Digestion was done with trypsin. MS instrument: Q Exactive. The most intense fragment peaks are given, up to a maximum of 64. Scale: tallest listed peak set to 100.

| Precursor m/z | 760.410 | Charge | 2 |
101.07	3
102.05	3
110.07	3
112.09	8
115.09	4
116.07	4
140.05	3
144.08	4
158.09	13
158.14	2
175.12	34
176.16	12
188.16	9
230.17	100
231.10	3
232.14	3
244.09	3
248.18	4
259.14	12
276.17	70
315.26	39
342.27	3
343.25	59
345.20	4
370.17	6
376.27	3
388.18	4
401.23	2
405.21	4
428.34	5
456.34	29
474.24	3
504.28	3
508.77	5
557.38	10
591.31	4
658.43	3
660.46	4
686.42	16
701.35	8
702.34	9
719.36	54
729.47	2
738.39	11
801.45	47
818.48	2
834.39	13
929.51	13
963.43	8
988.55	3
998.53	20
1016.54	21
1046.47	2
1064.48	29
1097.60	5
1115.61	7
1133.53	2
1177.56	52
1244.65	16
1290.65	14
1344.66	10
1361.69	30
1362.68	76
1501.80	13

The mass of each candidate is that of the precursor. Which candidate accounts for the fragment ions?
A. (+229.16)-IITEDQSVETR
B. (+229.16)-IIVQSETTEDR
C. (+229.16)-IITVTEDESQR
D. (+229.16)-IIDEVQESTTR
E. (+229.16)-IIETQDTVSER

Candidate A.

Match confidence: 0.99
What each peak is: 230.17 is cleaved tag; 276.17 is y2; 343.25 is b1; 719.36 is y6; 1177.56 is y10; 801.45 is b5; 315.26 is a1; 175.12 is y1; 456.34 is b2; 1064.48 is y9; 1016.54 is b7; 998.53 is b7-H2O; 1244.65 is b9; 686.42 is b4; 929.51 is b6; 834.39 is y7; 158.09 is y1-NH3; 259.14 is y2-NH3; 557.38 is b3; 702.34 is y6-NH3; 701.35 is y6-H2O; 112.09 is R-NH3 immonium; 963.43 is y8; 1115.61 is b8; 1097.60 is b8-H2O; 428.34 is a2; 591.31 is y5; 405.21 is y3; 388.18 is y3-NH3; 102.05 is E immonium; 244.09 is internal-DQ; 231.10 is internal-TE; 658.43 is a4; 988.55 is a7; 101.07 is Q immonium; 504.28 is y4; 1046.47 is y9-H2O